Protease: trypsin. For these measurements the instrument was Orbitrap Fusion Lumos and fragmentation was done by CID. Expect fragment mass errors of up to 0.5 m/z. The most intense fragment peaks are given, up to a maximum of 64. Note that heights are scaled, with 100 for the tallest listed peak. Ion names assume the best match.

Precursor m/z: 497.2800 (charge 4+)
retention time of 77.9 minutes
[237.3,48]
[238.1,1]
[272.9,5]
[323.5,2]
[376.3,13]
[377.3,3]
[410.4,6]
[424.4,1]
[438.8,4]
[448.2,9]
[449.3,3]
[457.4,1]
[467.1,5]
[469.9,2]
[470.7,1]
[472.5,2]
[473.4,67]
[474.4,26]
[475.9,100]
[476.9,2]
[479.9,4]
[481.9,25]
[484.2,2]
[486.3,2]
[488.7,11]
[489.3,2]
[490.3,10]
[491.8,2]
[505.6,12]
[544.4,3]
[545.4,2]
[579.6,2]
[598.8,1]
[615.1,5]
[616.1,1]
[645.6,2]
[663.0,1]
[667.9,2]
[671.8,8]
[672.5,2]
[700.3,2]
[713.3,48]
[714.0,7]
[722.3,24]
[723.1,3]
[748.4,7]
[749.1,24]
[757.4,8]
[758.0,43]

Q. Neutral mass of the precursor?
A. (m/z − 1.00728) × 4 = 1985.091 Da.

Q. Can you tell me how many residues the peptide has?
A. Length: 15 residues.

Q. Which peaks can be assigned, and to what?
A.
376.3: y1
473.4: y2
237.3: y2++
544.4: y3
272.9: y3++
579.6: b9++
615.1: b10++
671.8: b11++
448.2: b11+++
722.3: b12++
481.9: b12+++
757.4: b13++
505.6: b13+++
377.3: y1 M+1
474.4: y2 M+1

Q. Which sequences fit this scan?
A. [TMT6plex]-GHSFSFHGAALTAPK[TMT6plex]
Confidence: almost certain
Could also be: none in contention